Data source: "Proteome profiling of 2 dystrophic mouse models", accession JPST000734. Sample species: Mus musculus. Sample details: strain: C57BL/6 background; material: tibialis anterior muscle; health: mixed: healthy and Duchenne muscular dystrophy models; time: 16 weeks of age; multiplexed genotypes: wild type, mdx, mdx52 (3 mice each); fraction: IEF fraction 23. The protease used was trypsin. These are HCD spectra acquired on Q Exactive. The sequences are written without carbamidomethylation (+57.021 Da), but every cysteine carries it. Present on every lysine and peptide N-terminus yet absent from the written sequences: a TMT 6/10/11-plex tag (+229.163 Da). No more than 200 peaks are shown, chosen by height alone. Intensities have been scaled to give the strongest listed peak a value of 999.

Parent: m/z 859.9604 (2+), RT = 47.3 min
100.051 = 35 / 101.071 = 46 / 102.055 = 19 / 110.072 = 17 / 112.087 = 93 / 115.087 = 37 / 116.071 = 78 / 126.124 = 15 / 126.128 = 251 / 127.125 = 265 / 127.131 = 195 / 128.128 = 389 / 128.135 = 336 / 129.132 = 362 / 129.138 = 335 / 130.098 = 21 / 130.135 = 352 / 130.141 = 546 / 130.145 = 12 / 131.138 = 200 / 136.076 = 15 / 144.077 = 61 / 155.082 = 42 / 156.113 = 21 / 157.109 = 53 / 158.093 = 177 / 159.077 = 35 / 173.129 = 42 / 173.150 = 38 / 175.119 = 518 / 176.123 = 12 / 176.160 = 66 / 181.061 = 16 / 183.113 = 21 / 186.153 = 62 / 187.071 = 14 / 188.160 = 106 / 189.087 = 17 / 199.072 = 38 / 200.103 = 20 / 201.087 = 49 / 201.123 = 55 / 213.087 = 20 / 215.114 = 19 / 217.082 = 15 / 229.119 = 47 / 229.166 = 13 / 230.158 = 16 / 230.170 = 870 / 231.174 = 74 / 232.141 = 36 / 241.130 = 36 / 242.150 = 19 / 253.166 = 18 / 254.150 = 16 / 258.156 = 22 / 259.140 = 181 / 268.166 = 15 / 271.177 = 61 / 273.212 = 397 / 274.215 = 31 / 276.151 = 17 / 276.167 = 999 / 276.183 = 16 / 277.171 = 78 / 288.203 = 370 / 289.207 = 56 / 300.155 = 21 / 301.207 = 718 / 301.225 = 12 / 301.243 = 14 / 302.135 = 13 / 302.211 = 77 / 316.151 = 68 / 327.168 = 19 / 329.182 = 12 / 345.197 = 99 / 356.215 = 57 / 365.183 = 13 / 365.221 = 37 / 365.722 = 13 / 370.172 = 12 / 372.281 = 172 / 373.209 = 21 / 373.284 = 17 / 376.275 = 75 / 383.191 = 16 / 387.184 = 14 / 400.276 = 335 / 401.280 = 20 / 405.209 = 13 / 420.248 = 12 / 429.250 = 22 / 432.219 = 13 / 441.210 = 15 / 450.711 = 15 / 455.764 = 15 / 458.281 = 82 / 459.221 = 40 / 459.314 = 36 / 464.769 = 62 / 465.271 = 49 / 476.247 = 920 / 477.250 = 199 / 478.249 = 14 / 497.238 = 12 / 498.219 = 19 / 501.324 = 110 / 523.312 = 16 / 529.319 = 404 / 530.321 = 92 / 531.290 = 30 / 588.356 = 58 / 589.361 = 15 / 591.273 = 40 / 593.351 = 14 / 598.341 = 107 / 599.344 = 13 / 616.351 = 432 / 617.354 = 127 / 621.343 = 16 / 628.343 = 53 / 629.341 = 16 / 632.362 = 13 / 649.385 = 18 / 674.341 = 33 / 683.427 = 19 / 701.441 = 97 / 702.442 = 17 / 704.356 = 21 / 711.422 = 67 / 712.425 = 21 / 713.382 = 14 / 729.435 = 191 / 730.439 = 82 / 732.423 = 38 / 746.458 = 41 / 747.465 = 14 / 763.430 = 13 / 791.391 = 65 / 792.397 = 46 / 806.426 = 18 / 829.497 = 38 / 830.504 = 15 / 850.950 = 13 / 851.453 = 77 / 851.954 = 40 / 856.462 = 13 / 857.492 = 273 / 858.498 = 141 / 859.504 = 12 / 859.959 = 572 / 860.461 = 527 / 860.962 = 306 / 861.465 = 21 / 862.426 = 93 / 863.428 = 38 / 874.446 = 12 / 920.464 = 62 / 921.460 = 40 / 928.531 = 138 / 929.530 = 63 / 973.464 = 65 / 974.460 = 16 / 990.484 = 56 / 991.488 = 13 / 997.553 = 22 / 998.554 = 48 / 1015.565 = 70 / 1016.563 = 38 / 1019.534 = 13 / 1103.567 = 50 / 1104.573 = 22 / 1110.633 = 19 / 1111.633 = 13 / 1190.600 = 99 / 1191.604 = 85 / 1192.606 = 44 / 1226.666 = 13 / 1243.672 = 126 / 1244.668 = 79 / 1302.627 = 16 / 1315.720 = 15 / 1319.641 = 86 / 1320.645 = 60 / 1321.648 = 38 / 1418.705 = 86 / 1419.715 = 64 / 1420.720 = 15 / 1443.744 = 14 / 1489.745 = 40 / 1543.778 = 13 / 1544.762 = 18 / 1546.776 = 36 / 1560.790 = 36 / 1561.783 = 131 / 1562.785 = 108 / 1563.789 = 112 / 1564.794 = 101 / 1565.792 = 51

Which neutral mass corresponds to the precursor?
The m/z less the proton mass (1.00728), all multiplied by 2, is 1717.906 Da.

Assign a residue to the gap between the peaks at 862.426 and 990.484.
Gap 128.058: glutamine (Q), residue mass 128.059.

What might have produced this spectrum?
AVESLQASLDAETR
Reliability: confident, 99%

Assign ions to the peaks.
175.119	y1 +R
276.167	y2 +T
405.209	y3 +E
476.247	y4 +A
591.273	y5 +D
704.356	y6 +L
791.391	y7 +S
862.426	y8 +A
990.484	y9 +Q
1103.567	y10 +L
1190.600	y11 +S
1319.641	y12 +E
1418.705	y13 +V
301.207	b1 +A
400.276	b2 +V
529.319	b3 +E
616.351	b4 +S
729.435	b5 +L
857.492	b6 +Q
928.531	b7 +A
1015.565	b8 +S
1243.672	b10 +LD
1443.744	b12 +AE
157.109	y1-18
158.093	y1-17
258.156	y2-18
259.140	y2-17
459.221	y4-17
973.464	y9-17
1302.627	y12-17
598.341	b4-18
711.422	b5-18
997.553	b8-18
1110.633	b9-18
273.212	a1
372.281	a2
501.324	a3
588.356	a4
701.441	a5
829.497	a6
850.950	p-18^2
851.453	p-17^2
859.959	p^2
159.077	internal AS
173.129	internal SL-28
183.113	internal SL-18
187.071	internal DA
189.087	internal ES-28
199.072	internal ES-18
200.103	internal QA
201.087	internal AE
201.123	internal SL
217.082	internal ES
229.119	internal VE
242.150	internal LQ
300.155	internal LDA
302.135	internal AET
316.151	internal VES
329.182	internal SLQ
387.184	internal ASLD
101.071	immonium Q
102.055	immonium E
112.087	immonium R-17
230.170	intact tag
126.124	tag reporter
126.128	tag reporter
127.125	tag reporter
127.131	tag reporter
128.128	tag reporter
128.135	tag reporter
129.132	tag reporter
129.138	tag reporter
130.135	tag reporter
130.141	tag reporter
130.145	tag reporter
131.138	tag reporter
176.123	y1+i
231.174	intact tag+i
274.215	a1+i
277.171	y2+i
373.284	a2+i
401.280	b2+i
477.250	y4+i
478.249	y4+2i
530.321	b3+i
589.361	a4+i
599.344	b4-18+i
617.354	b4+i
702.442	a5+i
712.425	b5-18+i
730.439	b5+i
792.397	y7+i
830.504	a6+i
851.954	p-17^2+i
858.498	b6+i
859.504	b6+2i
860.461	p^2+i
860.962	p^2+2i
861.465	p^2+3i
863.428	y8+i
929.530	b7+i
974.460	y9-17+i
991.488	y9+i
1016.563	b8+i
1104.573	y10+i
1111.633	b9-18+i
1191.604	y11+i
1192.606	y11+2i
1244.668	b10+i
1320.645	y12+i
1321.648	y12+2i
1419.715	y13+i
1420.720	y13+2i